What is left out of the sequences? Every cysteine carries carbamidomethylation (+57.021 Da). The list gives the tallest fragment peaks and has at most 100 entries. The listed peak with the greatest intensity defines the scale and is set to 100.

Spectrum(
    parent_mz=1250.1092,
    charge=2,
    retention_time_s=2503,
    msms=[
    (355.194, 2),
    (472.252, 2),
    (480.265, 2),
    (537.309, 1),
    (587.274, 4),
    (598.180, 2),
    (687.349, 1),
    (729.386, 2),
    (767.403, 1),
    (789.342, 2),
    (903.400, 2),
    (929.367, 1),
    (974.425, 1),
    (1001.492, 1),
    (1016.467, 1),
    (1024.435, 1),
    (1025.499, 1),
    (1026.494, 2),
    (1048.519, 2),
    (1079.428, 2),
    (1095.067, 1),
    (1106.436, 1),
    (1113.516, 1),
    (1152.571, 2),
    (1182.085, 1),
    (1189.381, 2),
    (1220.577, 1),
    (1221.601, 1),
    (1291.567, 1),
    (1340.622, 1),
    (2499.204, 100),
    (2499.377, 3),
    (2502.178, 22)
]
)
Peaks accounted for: 472.252 -> y4; 587.274 -> y5; 1016.467 -> y19^2; 355.194 -> b4; 903.400 -> b9; 974.425 -> b10; 1113.516 -> y21-H2O^2
Top candidate: TPGVICGAM[+15.9949]AADCAPVLLVDPEAR (high, 90%)
Formula: C105H175N29O35S3 | Mass error: +2.8 ppm | Intensity explained: 8% | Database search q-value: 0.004 | Source protein: Purine nucleoside phosphorylase (CCNA_00523, A0A0H3C4W1) | Position in protein: 102-125 | Organism: Caulobacter vibrioides | Stretches of unproven order: T1-V4, C6-M9, A11-V19, P21-R24

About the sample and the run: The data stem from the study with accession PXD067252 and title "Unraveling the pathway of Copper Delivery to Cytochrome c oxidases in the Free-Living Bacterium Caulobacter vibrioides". The biological source of the sample is Caulobacter vibrioides NA1000. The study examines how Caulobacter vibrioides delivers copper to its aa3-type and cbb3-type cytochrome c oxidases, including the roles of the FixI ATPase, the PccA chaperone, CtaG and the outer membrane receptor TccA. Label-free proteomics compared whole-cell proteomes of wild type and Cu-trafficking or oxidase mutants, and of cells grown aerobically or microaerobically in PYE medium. Sample conditions: strain: NA1000; material: whole cells. Digested with trypsin. The instrument in this experiment was timsTOF Pro.